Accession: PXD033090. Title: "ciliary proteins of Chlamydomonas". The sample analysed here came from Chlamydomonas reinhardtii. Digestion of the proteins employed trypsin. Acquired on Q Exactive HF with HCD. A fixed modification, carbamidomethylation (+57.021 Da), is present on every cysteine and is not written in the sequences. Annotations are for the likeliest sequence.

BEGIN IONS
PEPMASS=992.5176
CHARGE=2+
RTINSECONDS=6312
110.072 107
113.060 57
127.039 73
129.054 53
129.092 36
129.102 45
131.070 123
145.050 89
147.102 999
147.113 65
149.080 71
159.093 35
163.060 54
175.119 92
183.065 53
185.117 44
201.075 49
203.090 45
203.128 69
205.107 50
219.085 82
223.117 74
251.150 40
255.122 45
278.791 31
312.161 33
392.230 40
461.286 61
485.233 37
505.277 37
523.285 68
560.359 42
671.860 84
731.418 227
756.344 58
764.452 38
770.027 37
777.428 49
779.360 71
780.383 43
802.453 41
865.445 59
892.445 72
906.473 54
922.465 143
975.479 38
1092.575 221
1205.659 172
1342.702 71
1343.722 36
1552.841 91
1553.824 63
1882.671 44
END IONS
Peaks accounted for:
y1 175.119
y8 865.445
y9 922.465
y11 1092.575
y12 1205.659
y13 1342.702
y13^2 671.860
y15 1552.841
y18^2 906.473
b8 779.360
b9 892.445
y4-NH3 505.277
y10-H2O 975.479
internal PLHL 461.286
immonium H 110.072
ID: GDASTPLHLVAGTGNAAIYR (good)
Elemental formula: C86H138N26O28; Theoretical neutral mass: 1983.0174 Da; Error: +1.6 ppm; Protein match: Uncharacterized protein (CHLRE_04g217908v5, A0A2K3DTD6); Organism: Chlamydomonas reinhardtii; Order taken from the database: G1-D2, A3-T5, P6-L7, V10-A11, T13-Y19